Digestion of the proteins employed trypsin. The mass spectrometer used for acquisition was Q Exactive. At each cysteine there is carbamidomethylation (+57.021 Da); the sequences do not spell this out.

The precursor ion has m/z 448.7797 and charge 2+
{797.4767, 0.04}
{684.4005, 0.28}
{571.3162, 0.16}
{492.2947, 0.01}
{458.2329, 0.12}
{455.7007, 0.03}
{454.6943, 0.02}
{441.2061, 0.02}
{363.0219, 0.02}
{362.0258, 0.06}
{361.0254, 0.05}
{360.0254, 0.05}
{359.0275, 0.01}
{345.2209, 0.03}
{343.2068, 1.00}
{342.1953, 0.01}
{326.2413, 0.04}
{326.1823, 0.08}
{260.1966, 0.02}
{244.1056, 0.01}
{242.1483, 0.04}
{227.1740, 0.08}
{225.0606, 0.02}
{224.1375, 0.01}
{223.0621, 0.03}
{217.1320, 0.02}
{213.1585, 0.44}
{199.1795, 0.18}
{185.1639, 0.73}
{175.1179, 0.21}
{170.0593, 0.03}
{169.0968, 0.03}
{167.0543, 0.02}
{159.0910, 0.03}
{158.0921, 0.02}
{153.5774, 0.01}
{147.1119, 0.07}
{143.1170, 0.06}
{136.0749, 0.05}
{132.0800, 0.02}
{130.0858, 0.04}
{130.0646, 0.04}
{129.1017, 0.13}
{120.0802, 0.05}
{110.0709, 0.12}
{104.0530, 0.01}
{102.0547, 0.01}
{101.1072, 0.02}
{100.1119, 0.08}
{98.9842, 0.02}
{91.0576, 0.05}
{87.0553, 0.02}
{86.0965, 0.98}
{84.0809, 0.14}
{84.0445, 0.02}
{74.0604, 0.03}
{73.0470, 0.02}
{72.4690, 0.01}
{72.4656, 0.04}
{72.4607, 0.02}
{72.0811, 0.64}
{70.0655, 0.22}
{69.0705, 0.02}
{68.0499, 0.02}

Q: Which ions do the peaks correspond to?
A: 175.1179 y1 +R | 343.2068 y3 +PA | 458.2329 y4 +D | 571.3162 y5 +L | 684.4005 y6 +L | 797.4767 y7 +L | 213.1585 b2 +VL | 326.2413 b3 +L | 158.0921 y1-17 | 326.1823 y3-17 | 441.2061 y4-17 | 185.1639 a2 | 169.0968 int. PA | 199.1795 int. LL-28 | 227.1740 int. LL | 70.0655 P immonium | 72.0811 V immonium | 86.0965 L/I immonium

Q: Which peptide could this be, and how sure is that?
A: {"VLLLDPAR": 0.99}